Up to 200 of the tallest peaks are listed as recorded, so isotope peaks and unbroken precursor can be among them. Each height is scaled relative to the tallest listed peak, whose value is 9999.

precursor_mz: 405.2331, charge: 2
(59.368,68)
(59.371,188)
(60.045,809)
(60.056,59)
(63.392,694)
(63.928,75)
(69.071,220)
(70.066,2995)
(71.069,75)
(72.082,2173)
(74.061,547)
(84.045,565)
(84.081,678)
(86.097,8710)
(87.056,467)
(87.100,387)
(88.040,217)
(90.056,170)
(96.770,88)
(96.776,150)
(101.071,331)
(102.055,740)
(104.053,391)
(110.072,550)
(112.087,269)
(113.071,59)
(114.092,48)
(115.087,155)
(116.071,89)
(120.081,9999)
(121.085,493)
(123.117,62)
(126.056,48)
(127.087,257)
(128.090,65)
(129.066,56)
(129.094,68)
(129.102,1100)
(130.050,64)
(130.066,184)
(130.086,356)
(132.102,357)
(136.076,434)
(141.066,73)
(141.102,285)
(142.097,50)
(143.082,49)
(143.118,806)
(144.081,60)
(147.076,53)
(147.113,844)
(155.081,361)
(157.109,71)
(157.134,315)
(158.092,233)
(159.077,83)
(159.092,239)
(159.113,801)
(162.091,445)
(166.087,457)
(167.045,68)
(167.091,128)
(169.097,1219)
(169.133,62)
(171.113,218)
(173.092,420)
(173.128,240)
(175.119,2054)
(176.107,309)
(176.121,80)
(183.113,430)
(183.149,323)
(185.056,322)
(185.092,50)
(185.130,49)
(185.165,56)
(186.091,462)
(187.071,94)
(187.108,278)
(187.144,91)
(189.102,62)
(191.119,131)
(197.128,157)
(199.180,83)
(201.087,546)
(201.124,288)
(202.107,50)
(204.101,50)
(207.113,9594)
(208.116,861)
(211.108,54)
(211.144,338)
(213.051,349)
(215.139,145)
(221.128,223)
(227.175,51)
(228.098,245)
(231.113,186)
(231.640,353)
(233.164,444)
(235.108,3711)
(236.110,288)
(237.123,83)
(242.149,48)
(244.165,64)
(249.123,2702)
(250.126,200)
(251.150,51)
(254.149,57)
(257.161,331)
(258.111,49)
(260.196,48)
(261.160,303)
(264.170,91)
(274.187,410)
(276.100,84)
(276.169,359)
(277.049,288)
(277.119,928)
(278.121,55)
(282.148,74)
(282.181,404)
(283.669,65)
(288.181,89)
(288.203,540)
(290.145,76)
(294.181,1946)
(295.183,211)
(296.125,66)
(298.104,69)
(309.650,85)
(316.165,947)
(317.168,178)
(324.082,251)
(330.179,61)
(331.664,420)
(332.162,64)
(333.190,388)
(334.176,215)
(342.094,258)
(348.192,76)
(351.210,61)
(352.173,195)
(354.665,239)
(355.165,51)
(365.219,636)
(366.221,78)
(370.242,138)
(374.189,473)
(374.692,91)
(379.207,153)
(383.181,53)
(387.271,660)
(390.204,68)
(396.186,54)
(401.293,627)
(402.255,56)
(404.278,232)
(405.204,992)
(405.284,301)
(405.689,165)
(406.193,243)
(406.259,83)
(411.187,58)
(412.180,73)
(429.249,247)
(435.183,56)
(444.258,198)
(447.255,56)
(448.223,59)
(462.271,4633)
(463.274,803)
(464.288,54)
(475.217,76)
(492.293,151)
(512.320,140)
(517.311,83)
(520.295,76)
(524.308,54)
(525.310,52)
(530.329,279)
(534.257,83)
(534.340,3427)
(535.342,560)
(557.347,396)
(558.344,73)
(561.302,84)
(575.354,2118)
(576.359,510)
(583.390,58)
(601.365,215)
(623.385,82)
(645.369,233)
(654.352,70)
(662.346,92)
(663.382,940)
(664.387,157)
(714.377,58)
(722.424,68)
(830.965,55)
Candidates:
1. SFLPAFK | 0.98
Molecular formula: C41H60N8O9
Precursor error: +4.1 ppm
Matched intensity: 57%
Bonds covered: 6 of 6
Cleavage: one end was not made by the enzyme
Order not fixed by the main ion series: none
Peak assignments:
ion	m/z
y1 +K	147.113
y2 +F	294.181
y3 +A	365.219
y4 +P	462.271
y4(2+)	231.640
y5 +L	575.354
y5(2+)	288.181
y6 +F	722.424
b2 +SF	235.108
b3 +L	348.192
y1-H2O	129.102
y1-NH3	130.086
y2-H2O	276.169
y4-H2O	444.258
b3-H2O	330.179
a1	60.045
a2	207.113
internal PA-CO	141.102
internal PA	169.097
internal LP-CO	183.149
internal LP	211.144
internal FL-CO	233.164
internal FL	261.160
internal LPA	282.181
internal PAF	316.165
internal FLPA	429.249
imm P	70.066
imm K-NH3	84.081
imm L/I	86.097
imm F	120.081
imm P 13C	71.069
imm L/I 13C	87.100
imm F 13C	121.085
a2 13C	208.116
b2 13C	236.110
y2 13C	295.183
internal PAF 13C	317.168
y3 13C	366.221
y4 13C	463.274
y5 13C	576.359

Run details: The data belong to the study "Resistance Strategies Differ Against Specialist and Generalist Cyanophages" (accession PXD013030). Conditions of this sample: organism: Synechococcus; treatment: cyanophage infection. Digestion of the proteins employed trypsin. Precursors were fragmented using HCD; instrument: Q Exactive.